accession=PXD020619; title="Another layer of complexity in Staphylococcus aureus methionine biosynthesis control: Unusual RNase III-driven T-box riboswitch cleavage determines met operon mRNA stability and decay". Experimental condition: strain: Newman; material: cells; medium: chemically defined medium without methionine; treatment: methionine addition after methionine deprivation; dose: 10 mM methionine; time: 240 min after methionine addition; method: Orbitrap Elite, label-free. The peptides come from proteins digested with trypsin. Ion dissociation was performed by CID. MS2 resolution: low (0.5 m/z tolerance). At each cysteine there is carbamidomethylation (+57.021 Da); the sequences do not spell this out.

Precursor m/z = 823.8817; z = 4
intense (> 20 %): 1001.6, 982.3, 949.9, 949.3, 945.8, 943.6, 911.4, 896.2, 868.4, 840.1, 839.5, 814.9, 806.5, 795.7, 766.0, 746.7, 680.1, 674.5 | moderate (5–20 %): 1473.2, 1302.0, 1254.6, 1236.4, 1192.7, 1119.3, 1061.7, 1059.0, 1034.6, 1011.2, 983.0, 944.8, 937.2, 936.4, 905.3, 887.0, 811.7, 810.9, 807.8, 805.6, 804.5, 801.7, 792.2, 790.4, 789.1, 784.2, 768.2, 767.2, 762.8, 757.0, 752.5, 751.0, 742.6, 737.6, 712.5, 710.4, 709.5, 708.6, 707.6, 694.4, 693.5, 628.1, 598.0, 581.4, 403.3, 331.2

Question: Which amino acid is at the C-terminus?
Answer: Arginine, written R.

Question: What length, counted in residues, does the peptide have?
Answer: Residue count: 30.

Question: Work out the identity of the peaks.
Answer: 331.2 [y2 +RR]; 680.1 [y13^2+]; 737.6 [y14^2+ +D]; 766.0 [y15^2+ +G]; 839.5 [y16^2+ +F]; 896.2 [y17^2+ +L]; 598.0 [y17^3+]; 945.8 [y18^2+ +V]; 1011.2 [y19^2+ +M]; 1061.7 [y20^2+ +T]; 1119.3 [y21^2+ +D]; 746.7 [y21^3+]; 1192.7 [y22^2+ +F]; 795.7 [y22^3+]; 1236.4 [y23^2+ +S]; 1302.0 [y24^2+ +M]; 868.4 [y24^3+]; 911.4 [y25^3+ +E]; 949.3 [y26^3+ +N]; 982.3 [y27^3+ +V]; 1001.6 [y28^3+ +G]; 949.9 [b27^3+]; 757.0 [y15-H2O^2+]; 1254.6 [b11-H2O]; 674.5 [y19^3+ or b6-NH3]

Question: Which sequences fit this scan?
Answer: QYGVNEMSFDTMVLFGDHAASPHGTPGDRR (prob. 0.99)